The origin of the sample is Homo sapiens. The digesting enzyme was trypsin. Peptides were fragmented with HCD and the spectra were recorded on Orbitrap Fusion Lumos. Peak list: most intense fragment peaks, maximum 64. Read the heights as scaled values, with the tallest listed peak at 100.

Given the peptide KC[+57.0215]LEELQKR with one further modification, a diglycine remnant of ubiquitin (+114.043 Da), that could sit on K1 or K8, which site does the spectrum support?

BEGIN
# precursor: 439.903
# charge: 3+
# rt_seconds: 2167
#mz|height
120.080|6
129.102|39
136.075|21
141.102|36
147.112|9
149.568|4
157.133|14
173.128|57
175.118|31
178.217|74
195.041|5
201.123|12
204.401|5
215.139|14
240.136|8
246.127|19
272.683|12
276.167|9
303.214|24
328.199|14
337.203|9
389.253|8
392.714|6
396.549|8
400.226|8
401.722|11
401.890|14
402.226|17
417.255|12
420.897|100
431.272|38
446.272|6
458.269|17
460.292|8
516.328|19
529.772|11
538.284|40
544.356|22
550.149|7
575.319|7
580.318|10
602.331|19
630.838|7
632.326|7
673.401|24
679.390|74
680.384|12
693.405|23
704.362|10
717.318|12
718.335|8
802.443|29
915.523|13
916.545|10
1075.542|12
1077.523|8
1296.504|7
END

On the basis of y3 at 431.272, y8^2 at 538.284 and y6 at 802.443, the site that fits is K1, not K8. site: K1 | peptide: K[+114.0429]C[+57.0215]LEELQKR.

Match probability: 0.99
Fragment annotation: 175.118 (y1), 303.214 (y2), 431.272 (y3), 544.356 (y4), 272.683 (y4^2), 673.401 (y5), 337.203 (y5^2), 802.443 (y6), 401.722 (y6^2), 915.523 (y7), 458.269 (y7^2), 1075.542 (y8), 538.284 (y8^2), 328.199 (y5-H2O^2), 392.714 (y6-H2O^2), 529.772 (y8-NH3^2)